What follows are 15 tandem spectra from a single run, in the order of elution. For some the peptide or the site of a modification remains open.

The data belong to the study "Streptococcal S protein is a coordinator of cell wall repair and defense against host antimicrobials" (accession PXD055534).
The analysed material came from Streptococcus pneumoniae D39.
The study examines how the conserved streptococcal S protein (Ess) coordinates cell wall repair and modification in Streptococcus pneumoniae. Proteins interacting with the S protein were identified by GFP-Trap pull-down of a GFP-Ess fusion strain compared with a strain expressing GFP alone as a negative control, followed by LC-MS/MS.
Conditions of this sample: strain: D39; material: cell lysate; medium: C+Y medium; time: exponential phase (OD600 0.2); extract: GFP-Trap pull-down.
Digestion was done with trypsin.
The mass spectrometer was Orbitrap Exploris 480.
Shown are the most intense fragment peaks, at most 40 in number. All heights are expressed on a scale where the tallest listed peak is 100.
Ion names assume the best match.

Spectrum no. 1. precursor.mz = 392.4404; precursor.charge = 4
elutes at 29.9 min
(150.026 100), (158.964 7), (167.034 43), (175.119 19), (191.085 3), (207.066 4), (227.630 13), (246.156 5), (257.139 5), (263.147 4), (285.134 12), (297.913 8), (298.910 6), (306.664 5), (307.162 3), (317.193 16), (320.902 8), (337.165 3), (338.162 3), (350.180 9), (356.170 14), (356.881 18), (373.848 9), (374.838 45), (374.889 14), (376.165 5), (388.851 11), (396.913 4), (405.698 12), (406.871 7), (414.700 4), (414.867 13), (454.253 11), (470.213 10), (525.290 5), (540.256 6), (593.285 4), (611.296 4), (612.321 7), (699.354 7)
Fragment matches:
y1 175.119
y2 246.156
y3 317.193
y4 454.253
y4++ 227.630
y5 525.290
y5++ 263.147
y6 612.321
y6++ 306.664
y7 699.354
y7++ 350.180
y8++ 414.700
b3 356.170
b5 540.256
b6 611.296
y8-H2O++ 405.698
y9-NH3++ 470.213
b3-H2O 338.162
b6-H2O 593.285
Putative IDs:
1. AFHPSAQESSAHAAR - 99%
Molecular formula: C66H99N23O22; Share of listed intensity explained: 32%; Precursor neutral mass: 1565.732 Da

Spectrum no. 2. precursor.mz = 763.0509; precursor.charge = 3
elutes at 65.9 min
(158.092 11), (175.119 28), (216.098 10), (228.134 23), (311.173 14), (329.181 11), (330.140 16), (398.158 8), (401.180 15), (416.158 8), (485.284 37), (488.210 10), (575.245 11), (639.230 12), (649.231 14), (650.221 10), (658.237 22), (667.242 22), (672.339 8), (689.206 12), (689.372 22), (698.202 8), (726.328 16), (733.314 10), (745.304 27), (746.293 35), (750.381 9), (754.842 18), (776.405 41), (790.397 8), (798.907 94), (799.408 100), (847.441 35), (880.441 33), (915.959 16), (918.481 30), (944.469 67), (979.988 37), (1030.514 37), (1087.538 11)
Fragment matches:
y1 175.119
y13++ 672.339
y15++ 750.381
y16++ 798.907
y17++ 880.441
y18++ 915.959
y20++ 979.988
y21++ 1030.514
y22++ 1087.538
b2 228.134
b3 329.181
y1-NH3 158.092
y16-NH3++ 790.397
b3-H2O 311.173
internal NT 216.098
y16++ isotope 799.408
Putative IDs:
1. INTAGAYPGVGAEERGQGEAIAR - 90%
Molecular formula: C96H155N31O34; Share of listed intensity explained: 47%; Precursor neutral mass: 2286.131 Da

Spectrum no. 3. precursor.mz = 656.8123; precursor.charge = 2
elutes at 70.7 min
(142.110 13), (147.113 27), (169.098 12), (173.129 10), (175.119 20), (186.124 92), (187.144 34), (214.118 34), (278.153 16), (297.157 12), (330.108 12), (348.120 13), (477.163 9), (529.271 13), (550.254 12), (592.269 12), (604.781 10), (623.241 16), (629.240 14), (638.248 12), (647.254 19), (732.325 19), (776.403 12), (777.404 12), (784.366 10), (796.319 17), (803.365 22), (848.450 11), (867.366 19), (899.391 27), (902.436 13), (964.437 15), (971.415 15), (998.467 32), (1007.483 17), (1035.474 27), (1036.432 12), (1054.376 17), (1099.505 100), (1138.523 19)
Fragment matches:
y1 147.113
y2 278.153
y7 784.366
y8 899.391
y9 998.467
y10 1099.505
y10++ 550.254
b2 214.118
b9 964.437
b10 1035.474
b3-H2O 297.157
a2 186.124
a10 1007.483
Putative IDs:
1. NVTVDEVNAAMK, carrying a sodium ion in place of a proton (+21.982 Da) at an undetermined site - 90%
Precursor neutral mass: 1311.610 Da

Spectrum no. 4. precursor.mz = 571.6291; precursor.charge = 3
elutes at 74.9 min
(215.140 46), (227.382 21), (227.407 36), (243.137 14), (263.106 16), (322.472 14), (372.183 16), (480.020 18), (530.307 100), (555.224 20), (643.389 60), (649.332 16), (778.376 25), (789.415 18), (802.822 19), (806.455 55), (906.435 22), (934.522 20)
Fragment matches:
y4 530.307
y5 643.389
y6 806.455
y7 934.522
b6 649.332
b7 778.376
b8 906.435
Putative IDs:
1. KQAFSSEQYLNLQR via the M+1 peak - 90%
Molecular formula: C75H118N22O24; Share of listed intensity explained: 56%; Precursor neutral mass: 1711.865 Da (M+1 peak)

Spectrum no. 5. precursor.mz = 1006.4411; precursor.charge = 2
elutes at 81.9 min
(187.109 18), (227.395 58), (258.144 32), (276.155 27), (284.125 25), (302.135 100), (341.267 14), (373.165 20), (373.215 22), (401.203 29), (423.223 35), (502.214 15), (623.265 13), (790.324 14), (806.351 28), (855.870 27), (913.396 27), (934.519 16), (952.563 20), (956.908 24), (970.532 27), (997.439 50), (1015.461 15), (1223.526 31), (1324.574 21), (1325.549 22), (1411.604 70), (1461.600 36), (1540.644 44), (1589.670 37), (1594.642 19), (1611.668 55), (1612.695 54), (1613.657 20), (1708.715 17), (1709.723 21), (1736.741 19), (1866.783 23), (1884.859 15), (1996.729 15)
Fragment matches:
y2 276.155
y3 423.223
y8 1015.461
y10 1223.526
y11 1324.574
y12 1411.604
y13 1540.644
y14 1611.668
y14++ 806.351
y15++ 855.870
y16++ 913.396
y17++ 956.908
b2 187.109
b3 302.135
b4 401.203
b14 1461.600
b15 1589.670
b16 1736.741
y2-H2O 258.144
y14-NH3 1594.642
b3-H2O 284.125
parent-H2O++ 997.439
Putative IDs:
1. VSDVAESTGEFTSEQFEK plus a sodium ion in place of a proton (+21.982 Da), site not determined - 90%
Precursor neutral mass: 2010.868 Da

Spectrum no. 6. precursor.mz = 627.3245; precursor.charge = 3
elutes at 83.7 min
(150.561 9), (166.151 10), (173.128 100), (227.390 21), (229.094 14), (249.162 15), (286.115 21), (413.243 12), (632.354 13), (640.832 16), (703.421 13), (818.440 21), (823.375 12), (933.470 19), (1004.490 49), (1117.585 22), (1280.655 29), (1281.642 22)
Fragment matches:
y6 703.421
y7 818.440
y8 933.470
y10 1117.585
y11 1280.655
y11++ 640.832
a2 173.128
internal NN 229.094
internal NNG 286.115
Putative IDs:
1. SLNNGIYLADDADTLRK via the M+1 peak - 90%
Molecular formula: C80H131N23O29; Share of listed intensity explained: 61%; Precursor neutral mass: 1878.952 Da (M+1 peak)

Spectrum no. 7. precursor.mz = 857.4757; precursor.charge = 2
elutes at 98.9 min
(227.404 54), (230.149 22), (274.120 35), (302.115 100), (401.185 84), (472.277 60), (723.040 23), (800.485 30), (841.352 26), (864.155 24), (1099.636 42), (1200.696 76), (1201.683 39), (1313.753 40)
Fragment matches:
y4 472.277
y7 800.485
y10 1099.636
y11 1200.696
y12 1313.753
b2 302.115
b3 401.185
a2 274.120
internal TK 230.149
Putative IDs:
1. DWVITAEVVTKPEVK - 90%
Molecular formula: C79H128N18O24; Share of listed intensity explained: 75%; Precursor neutral mass: 1712.937 Da

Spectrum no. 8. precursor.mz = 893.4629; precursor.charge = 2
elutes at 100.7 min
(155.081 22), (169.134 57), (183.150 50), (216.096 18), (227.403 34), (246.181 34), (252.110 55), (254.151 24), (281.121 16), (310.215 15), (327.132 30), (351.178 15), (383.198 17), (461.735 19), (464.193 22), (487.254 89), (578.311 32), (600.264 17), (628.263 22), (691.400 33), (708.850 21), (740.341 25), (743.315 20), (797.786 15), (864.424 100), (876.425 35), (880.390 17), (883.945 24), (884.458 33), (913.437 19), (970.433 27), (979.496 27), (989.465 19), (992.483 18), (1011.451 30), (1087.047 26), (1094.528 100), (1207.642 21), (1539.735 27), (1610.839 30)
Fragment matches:
y2 246.181
y6 578.311
y7 691.400
b9 979.496
b10 1094.528
b15 1539.735
y12-NH3 1207.642
parent-H2O++ 883.945
parent-NH3++ 884.458
Putative IDs:
1. AREGFFTGLDIGTSSVK via the M+1 peak - 75%
Precursor neutral mass: 1784.911 Da (M+1 peak)

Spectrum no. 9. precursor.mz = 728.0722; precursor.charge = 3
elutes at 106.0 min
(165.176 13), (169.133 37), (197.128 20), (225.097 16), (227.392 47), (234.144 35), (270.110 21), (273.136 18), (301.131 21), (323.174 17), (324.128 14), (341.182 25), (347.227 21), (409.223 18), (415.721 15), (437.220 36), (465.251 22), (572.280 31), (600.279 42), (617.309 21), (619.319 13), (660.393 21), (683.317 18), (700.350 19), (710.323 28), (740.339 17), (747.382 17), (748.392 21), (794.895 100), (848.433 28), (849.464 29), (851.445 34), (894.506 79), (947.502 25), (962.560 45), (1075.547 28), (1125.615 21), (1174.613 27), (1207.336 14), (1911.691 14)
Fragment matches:
y6 660.393
y8 894.506
b5 619.319
b7 747.382
b8 848.433
b9 947.502
b10 1075.547
b11 1174.613
b9-H2O++ 465.251
b7 isotope 748.392
Putative IDs:
1. RGEYLGATVQVIPHITDALK via the M+1 peak - 90%
Molecular formula: C98H161N27O29; Share of listed intensity explained: 26%; Precursor neutral mass: 2181.195 Da (M+1 peak)

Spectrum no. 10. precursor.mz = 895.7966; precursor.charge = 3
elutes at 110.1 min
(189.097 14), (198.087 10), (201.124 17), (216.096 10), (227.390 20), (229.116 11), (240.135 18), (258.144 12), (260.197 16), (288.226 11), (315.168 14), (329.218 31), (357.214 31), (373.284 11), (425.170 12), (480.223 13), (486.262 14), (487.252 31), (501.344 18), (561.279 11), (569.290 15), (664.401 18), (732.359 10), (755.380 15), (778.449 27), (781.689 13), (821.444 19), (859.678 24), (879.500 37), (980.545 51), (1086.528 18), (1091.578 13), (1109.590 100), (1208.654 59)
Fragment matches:
y2 260.197
y3 373.284
y4 501.344
y5 664.401
y6 778.449
y7 879.500
y8 980.545
y9 1109.590
y10 1208.654
b2 201.124
b3 258.144
b4 357.214
y9-H2O 1091.578
b3-H2O 240.135
a4 329.218
Putative IDs:
1. ISGVLETSVGYANGQVETTNYQLLK via the M+1 peak - 85%
2. ISGVLETSVGYAN(+0.98)GQVETTNYQLLK - 10%
Molecular formula: C118H190N30O41; Share of listed intensity explained: 62%; Precursor neutral mass: 2684.368 Da (M+1 peak)

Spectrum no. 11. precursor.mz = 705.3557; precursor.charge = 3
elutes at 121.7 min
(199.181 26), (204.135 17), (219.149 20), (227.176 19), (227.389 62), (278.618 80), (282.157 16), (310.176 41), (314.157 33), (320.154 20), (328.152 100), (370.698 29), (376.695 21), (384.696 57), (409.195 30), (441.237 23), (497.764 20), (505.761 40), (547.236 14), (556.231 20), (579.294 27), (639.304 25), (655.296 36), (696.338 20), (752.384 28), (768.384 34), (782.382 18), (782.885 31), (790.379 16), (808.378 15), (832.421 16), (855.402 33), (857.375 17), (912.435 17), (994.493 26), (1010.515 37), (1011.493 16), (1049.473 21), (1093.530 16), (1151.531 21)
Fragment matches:
b3 409.195
b4 556.231
b4++ 278.618
b5 655.296
b5++ 328.152
b6 768.384
b6++ 384.696
b7++ 441.237
b8 1010.515
b8++ 505.761
b9++ 579.294
internal LL-CO 199.181
internal LL 227.176
Putative IDs:
1. RDHM(+15.99)VLLEFVTAAGITHGM - 90%
Molecular formula: C92H148N26O27S2; Share of listed intensity explained: 46%; Precursor neutral mass: 2113.045 Da

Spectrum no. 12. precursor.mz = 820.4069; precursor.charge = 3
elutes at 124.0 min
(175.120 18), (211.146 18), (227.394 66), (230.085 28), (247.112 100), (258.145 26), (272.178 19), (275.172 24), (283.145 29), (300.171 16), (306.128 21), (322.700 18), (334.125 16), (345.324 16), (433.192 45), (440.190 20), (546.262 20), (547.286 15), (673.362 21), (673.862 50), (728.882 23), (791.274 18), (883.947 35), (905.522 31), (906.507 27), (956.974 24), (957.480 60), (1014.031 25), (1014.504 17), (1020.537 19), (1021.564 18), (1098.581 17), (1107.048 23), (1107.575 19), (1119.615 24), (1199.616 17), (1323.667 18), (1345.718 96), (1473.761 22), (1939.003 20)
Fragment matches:
y2 275.172
y7 905.522
y8 1020.537
y9 1119.615
y11 1345.718
y11++ 673.362
y12 1473.761
y15++ 956.974
b2 247.112
b3 433.192
y2-NH3 258.145
y12-NH3++ 728.882
internal WL-CO 272.178
internal WL 300.171
internal M(+15.99)W-CO 306.128
internal M(+15.99)W 334.125
y11++ isotope 673.862
y15++ isotope 957.480
Putative IDs:
1. VM(+15.99)WLFYEQPEVDFRDLVQK via the M+1 peak - 60%
2. VM(+15.99)WLFYEQ(+0.98)PEVDFRDLVQK - 35%
Precursor neutral mass: 2458.199 Da (M+1 peak)

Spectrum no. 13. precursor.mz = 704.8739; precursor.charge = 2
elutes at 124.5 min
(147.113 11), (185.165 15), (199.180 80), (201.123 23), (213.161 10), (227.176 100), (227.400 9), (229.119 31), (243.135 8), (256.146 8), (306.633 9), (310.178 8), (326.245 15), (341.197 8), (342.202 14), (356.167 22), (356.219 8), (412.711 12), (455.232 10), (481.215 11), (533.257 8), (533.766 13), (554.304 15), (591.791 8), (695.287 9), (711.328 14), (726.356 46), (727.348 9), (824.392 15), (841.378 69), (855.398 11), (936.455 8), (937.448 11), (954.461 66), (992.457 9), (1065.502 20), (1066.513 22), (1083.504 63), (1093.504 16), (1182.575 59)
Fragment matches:
y1 147.113
y3 341.197
y4 455.232
y5 554.304
y7 726.356
y8 841.378
y9 954.461
y10 1083.504
y11 1182.575
y11++ 591.791
b2 227.176
b3 326.245
y9-H2O 936.455
y9-NH3 937.448
y10-H2O 1065.502
y10-H2O++ 533.257
a2 199.180
internal LV-CO 185.165
internal VE-CO 201.123
internal LV 213.161
internal VE 229.119
internal EL 243.135
internal LVE 342.202
y10-H2O isotope 1066.513
Putative IDs:
1. ILVELDGDVNGHK - 99%
Molecular formula: C61H101N17O21; Share of listed intensity explained: 80%; Precursor neutral mass: 1407.733 Da

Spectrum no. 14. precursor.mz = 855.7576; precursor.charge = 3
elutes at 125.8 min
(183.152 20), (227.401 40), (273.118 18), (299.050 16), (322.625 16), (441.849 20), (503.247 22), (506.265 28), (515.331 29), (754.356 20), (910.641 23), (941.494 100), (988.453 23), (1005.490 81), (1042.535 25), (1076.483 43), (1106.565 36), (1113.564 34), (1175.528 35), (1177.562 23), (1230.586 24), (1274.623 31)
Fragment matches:
y5 515.331
y9 1005.490
y9++ 503.247
y11 1177.562
b9 1076.483
b10 1175.528
b11 1274.623
y9-CH4SO 941.494
y9-NH3 988.453
y10-CH4SO 1042.535
Putative IDs:
1. INDGWLDFDVVIATPDMM(+15.99)ALVGR via the M+1 peak - 45%
2. INDGWLDFDVVIATPDM(+15.99)MALVGR via the M+1 peak - 40%
Precursor neutral mass: 2564.251 Da (M+1 peak)

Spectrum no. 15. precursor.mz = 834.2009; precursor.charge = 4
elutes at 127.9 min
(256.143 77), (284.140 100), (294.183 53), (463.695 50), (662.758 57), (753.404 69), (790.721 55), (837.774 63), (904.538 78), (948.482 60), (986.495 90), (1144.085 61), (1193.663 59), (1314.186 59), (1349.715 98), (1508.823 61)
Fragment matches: none
Putative IDs: no confident match
Precursor neutral mass: 3332.774 Da